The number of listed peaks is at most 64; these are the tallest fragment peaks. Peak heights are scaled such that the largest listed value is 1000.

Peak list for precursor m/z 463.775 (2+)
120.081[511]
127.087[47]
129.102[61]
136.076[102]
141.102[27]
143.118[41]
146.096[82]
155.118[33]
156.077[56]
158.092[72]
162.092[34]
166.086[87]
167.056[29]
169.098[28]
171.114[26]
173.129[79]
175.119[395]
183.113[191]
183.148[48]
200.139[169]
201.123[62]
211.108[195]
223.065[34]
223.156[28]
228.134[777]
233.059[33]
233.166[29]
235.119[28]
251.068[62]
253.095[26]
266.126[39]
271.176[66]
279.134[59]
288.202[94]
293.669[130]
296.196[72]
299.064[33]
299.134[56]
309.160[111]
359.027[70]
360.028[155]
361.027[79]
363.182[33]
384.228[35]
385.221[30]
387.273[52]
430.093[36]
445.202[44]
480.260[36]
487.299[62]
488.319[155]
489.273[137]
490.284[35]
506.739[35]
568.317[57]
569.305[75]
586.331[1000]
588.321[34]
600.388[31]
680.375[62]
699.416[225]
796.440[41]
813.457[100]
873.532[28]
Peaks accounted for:
mz,ion
175.119,y1+
288.202,y2+
489.273,y4+
586.331,y5+
293.669,y5++
699.416,y6+
813.457,y7+
228.134,b2+
158.092,y1-NH3+
271.176,y2-NH3+
385.221,y3-NH3+
568.317,y5-H2O+
569.305,y5-NH3+
211.108,b2-NH3+
200.139,a2+
299.134,internal PSN
Match: LNLPSNIR
Estimated confidence: 0.99
Formula: C40H71N13O12 | Explained intensity: 53% | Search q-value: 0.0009 | From protein: Dynein heavy chain, cytoplasmic (PTSG_05192, F2UAS2) | Position in protein: 2260-2267 | Precursor neutral mass: 925.535 Da

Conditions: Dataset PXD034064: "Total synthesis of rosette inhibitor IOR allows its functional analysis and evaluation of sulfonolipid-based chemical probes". The peptides result from digestion with trypsin.